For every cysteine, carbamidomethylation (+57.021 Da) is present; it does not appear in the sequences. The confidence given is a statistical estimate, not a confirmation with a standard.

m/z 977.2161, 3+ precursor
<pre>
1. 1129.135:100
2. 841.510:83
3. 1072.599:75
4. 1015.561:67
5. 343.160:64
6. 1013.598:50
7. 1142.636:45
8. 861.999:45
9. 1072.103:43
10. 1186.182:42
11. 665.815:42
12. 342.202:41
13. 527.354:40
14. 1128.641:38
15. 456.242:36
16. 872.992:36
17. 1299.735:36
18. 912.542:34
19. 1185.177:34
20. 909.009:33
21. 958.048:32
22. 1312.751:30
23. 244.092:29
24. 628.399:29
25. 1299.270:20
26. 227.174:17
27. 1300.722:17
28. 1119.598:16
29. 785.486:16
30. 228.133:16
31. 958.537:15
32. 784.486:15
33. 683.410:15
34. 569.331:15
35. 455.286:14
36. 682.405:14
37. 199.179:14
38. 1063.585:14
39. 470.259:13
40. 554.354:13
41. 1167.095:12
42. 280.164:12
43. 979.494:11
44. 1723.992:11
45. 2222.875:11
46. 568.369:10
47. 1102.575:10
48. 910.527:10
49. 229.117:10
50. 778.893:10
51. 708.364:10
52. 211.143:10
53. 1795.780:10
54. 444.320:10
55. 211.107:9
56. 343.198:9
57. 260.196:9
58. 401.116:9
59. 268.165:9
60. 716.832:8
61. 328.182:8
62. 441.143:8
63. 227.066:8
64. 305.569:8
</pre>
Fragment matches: no assignments
Candidate peptides: unidentified
Measured neutral mass: 2928.626 Da

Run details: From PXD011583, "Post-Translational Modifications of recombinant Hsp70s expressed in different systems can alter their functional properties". Recorded for this sample: extract: in-gel trypsin digest. MS/MS acquired on Q Exactive.